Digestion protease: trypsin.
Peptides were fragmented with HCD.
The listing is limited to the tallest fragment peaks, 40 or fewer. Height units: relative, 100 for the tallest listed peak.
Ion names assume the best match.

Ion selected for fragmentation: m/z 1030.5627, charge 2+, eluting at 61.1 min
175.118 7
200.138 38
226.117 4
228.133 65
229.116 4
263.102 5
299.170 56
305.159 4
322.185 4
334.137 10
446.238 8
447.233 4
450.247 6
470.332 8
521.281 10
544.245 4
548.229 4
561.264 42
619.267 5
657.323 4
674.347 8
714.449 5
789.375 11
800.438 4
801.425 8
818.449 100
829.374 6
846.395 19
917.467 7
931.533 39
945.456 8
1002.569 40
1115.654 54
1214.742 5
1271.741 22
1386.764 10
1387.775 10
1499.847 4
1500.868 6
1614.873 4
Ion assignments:
y(1)+	175.118
a(2)+	200.138
b(2)+	228.133
internal DL	229.116
internal FD	263.102
b(3)+	299.170
y(2)-NH3+	305.159
y(2)+	322.185
internal AFD	334.137
b(4)+	446.238
y(4)+	450.247
y(5)+	521.281
b(5)+	561.264
b(6)+	674.347
b(7)+	789.375
y(8)-H2O+	800.438
y(8)-NH3+	801.425
y(8)+	818.449
b(8)+	846.395
a(9)+	917.467
y(9)+	931.533
b(9)+	945.456
y(10)+	1002.569
y(11)+	1115.654
y(13)+	1271.741
y(14)+	1386.764
y(14)+ iso1	1387.775
y(15)+	1499.847
y(16)+	1614.873
Candidates: {"(cam)-VAAFDLDGVLALPSIAGAFR": "leaning"}
Precursor neutral mass: 2059.111 Da